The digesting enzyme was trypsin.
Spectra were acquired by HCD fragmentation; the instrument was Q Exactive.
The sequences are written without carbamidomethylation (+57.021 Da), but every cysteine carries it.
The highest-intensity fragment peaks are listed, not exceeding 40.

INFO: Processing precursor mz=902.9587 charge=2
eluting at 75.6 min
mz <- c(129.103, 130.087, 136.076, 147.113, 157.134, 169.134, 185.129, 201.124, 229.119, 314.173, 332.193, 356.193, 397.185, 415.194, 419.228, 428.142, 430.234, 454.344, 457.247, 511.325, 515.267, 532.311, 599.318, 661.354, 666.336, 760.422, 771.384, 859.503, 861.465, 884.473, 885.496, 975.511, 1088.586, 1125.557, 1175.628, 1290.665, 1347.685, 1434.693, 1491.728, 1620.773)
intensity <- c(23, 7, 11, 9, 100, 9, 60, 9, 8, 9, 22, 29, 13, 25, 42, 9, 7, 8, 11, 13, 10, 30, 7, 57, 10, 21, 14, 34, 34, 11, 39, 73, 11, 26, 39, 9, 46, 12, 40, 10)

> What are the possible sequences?
AIEGSGDSINTVELSGGAK, 99%

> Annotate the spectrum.
y1+ +K (147.113), y4+ +GGA (332.193), y5+ +S (419.228), y6+ +L (532.311), y7+ +E (661.354), y8+ +V (760.422), y9+ +T (861.465), y10+ +N (975.511), y11+ +I (1088.586), y12+ +S (1175.628), y13+ +D (1290.665), y14+ +G (1347.685), y15+ +S (1434.693), y16+ +G (1491.728), y17+ +E (1620.773), b2+ +AI (185.129), b3+ +E (314.173), y1-H2O+ (129.103), y1-NH3+ (130.087), y2-NH3+ (201.124), a2+ (157.134), int. VE (229.119)

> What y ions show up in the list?
y1, y4, y5, y6, y7, y8, y9, y10, y11, y12, y13, y14, y15, y16 and y17.

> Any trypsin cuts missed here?
None.

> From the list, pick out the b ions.
b2 and b3.

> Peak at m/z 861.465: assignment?
mz=861.465; ion=y9+; description=the last 9 residues (TVELSGGAK), charge 1+